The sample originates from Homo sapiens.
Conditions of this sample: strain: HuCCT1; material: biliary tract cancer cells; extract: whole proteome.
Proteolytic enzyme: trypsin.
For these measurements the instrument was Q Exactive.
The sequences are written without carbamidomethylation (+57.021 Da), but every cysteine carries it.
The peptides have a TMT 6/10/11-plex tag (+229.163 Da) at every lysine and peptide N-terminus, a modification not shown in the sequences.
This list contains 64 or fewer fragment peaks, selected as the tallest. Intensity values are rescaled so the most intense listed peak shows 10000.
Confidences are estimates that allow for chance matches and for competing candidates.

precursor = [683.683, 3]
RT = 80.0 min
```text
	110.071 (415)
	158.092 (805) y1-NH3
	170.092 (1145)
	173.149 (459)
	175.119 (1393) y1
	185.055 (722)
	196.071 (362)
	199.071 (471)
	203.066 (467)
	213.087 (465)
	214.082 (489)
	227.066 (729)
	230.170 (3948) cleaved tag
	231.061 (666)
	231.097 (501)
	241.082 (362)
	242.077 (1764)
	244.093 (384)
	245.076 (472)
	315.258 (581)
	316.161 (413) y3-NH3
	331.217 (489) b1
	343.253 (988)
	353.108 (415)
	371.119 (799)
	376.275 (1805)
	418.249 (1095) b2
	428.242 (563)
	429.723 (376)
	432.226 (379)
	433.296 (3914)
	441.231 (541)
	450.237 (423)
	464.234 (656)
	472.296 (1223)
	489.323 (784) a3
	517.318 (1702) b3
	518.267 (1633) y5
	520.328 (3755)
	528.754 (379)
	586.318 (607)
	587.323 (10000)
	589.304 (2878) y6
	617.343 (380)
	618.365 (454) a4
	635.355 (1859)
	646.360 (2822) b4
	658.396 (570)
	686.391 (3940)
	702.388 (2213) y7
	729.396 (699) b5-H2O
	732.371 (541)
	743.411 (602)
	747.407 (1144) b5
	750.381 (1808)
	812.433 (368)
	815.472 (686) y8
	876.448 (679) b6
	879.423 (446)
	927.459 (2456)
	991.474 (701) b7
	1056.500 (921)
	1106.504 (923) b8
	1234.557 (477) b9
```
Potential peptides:
1. TSVQ[Deamidated]TEDDQLIAGQSAR: firm
Mods: deamidation on Q4 | Elemental formula: C81[13C]4H142N23[15N]O34 | Calculated mass: 2048.0225 Da | Share of listed intensity explained: 34%